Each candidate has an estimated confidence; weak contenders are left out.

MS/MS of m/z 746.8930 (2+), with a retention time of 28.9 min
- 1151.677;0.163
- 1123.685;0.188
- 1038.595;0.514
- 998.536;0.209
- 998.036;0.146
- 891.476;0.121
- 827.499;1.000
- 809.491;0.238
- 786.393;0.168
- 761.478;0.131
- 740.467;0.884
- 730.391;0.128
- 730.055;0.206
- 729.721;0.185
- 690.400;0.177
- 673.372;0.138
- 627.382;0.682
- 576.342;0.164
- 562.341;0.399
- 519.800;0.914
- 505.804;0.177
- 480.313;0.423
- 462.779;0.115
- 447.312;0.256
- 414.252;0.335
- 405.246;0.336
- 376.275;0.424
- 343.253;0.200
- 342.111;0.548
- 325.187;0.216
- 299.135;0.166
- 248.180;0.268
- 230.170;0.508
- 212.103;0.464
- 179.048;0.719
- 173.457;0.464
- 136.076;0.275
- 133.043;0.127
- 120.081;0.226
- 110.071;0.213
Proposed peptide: (+229.16)-IHFISPNIYC(+57.02), probability 99%
Molecular formula: C67[13C]4H106N15[15N]O17S; Monoisotopic mass: 1491.7747 Da; Matched intensity: 73%; Bonds covered: 9 of 9; From protein: Proteasome subunit beta type-7 (PSMB7, Q99436); Residues: 77-86; Taxon: Homo sapiens; Measured neutral mass: 1491.771 Da; Peptide ends: one end was not made by the enzyme
Fragment ions:
- 1151.677;0.163 b8
- 1123.685;0.188 a8
- 1038.595;0.514 b7
- 998.536;0.209 ?
- 998.036;0.146 ?
- 891.476;0.121 ?
- 827.499;1.000 b5
- 809.491;0.238 b5-H2O
- 786.393;0.168 ?
- 761.478;0.131 ?
- 740.467;0.884 b4
- 730.391;0.128 ?
- 730.055;0.206 ?
- 729.721;0.185 ?
- 690.400;0.177 ?
- 673.372;0.138 ?
- 627.382;0.682 b3
- 576.342;0.164 b8++
- 562.341;0.399 ?
- 519.800;0.914 b7++
- 505.804;0.177 ?
- 480.313;0.423 b2
- 462.779;0.115 b6++
- 447.312;0.256 ?
- 414.252;0.335 b5++
- 405.246;0.336 b5-H2O++
- 376.275;0.424 ?
- 343.253;0.200 b1
- 342.111;0.548 y2
- 325.187;0.216 int. PNI
- 299.135;0.166 int. SPN
- 248.180;0.268 ?
- 230.170;0.508 tag ion
- 212.103;0.464 int. PN
- 179.048;0.719 y1
- 173.457;0.464 ?
- 136.076;0.275 immonium Y
- 133.043;0.127 immonium C(cam)
- 120.081;0.226 immonium F
- 110.071;0.213 immonium H

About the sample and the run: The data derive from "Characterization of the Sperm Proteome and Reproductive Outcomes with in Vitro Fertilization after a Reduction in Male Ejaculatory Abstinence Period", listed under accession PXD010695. The analysed material came from Homo sapiens. The protease used was trypsin. Spectra from Orbitrap Fusion, fragmentation method HCD.